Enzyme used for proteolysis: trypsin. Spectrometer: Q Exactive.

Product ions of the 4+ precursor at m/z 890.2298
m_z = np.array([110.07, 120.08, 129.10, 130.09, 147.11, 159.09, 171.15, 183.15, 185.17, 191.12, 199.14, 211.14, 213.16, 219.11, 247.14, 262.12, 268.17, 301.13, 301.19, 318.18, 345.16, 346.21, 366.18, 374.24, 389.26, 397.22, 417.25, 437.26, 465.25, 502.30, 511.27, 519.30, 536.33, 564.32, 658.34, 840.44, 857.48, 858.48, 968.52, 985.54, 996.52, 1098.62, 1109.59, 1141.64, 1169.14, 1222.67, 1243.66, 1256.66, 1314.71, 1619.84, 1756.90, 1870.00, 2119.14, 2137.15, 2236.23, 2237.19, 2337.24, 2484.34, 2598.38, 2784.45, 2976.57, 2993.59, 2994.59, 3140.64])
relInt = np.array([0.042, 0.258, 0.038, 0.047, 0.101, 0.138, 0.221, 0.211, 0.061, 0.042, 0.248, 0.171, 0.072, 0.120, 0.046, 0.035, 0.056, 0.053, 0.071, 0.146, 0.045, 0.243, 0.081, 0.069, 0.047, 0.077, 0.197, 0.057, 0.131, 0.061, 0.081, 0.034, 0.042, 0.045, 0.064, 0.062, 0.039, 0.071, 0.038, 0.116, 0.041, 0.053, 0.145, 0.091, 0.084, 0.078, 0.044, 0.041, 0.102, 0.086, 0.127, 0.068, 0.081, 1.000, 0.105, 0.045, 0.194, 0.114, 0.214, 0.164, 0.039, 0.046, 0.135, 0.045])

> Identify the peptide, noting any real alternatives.
#1 VVFAFPLWNFTVPAVLHTYVDYLSRAGVTFK (confidence 99%)

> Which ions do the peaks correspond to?
y1 147.11
y10 1141.64
y11 1256.66
y14 1619.84
y15 1756.90
y16 1870.00
y19 2137.15
y20 2236.23
y21^2 1169.14
y22 2484.34
y23 2598.38
y24 2784.45
y26 2994.59
b2 199.14
b3 346.21
b4 417.25
b5 564.32
y1-H2O 129.10
y1-NH3 130.09
y19-H2O 2119.14
y26-H2O 2976.57
a2 171.15
a4 389.26
a5 536.33
int PL-CO 183.15
int VL-CO 185.17
int FA-CO 191.12
int PL 211.14
int VL 213.16
int FA 219.11
int VF 247.14
int NF 262.12
int VPA 268.17
int WN 301.13
int VFA 318.18
int FAF 366.18
int PLW 397.22
int VFAF 465.25
int PLWN 511.27
int PLWNF 658.34
imm H 110.07
imm F 120.08
imm W 159.09